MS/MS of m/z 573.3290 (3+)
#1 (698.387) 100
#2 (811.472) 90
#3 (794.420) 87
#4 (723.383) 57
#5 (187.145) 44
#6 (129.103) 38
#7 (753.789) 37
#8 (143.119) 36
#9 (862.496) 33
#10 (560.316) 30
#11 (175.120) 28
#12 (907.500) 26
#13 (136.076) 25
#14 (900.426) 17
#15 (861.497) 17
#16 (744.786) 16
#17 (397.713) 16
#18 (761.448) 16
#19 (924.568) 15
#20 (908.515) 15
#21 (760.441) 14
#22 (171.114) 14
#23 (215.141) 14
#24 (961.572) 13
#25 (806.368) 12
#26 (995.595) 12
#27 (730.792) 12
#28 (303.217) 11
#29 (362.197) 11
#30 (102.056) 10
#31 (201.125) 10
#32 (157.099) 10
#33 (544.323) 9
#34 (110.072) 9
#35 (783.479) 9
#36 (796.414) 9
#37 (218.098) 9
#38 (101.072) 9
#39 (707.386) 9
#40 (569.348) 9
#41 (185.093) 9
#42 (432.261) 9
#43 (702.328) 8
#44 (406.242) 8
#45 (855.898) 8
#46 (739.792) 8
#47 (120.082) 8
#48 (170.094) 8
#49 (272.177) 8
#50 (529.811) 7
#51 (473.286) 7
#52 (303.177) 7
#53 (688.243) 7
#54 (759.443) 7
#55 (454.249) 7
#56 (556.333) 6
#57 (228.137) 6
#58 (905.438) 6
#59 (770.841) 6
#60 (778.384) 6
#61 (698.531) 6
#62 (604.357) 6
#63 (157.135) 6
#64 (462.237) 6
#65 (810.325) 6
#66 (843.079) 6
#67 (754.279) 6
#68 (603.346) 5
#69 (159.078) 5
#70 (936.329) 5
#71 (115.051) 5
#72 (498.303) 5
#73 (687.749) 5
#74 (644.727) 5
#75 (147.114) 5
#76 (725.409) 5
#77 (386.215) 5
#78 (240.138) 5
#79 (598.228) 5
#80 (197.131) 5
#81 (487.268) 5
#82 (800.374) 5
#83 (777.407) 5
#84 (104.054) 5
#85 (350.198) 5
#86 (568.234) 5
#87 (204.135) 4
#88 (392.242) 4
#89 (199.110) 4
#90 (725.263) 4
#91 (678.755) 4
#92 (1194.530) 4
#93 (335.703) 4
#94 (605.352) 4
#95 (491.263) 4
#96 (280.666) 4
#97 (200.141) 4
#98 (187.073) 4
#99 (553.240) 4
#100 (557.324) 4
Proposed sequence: LREVAEIIAYQEKR
Match probability: 0.99
Modified residues: none
Calculated mass: 1716.9523 Da
Precursor mass error: +7.5 ppm
Intensity explained: 49%
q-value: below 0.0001
Source protein: Two-component system response regulator (C3Y92_18370, A0A4V0YRE8)
Residues: 234-247
Order taken from the database: L1-V4
Peak labels: 175.12 y_1 | 303.22 y_2 | 432.26 y_3 | 560.32 y_4 | 280.67 y_4++ | 723.38 y_5 | 362.20 y_5++ | 794.42 y_6 | 397.71 y_6++ | 907.50 y_7 | 454.25 y_7++ | 498.30 b_4 | 569.35 b_5 | 698.39 b_6 | 811.47 b_7 | 406.24 b_7++ | 924.57 b_8 | 995.60 b_9 | 777.41 y_6-NH3 | 783.48 a_7 | 143.12 int(VA-CO) | 171.11 int(VA) | 101.07 imm. Q | 102.06 imm. E | 136.08 imm. Y

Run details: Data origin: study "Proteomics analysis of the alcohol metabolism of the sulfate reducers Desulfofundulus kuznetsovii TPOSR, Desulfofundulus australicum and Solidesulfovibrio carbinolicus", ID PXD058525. Sample conditions: material: cells; genotype: wild type; treatment: electron donor: methanol; dose: 20 mM; medium: sulfate basal medium with cobalt and vitamin B12; time: mid-exponential phase. The digesting enzyme was trypsin. Data were collected with HCD fragmentation on Orbitrap Exploris 480.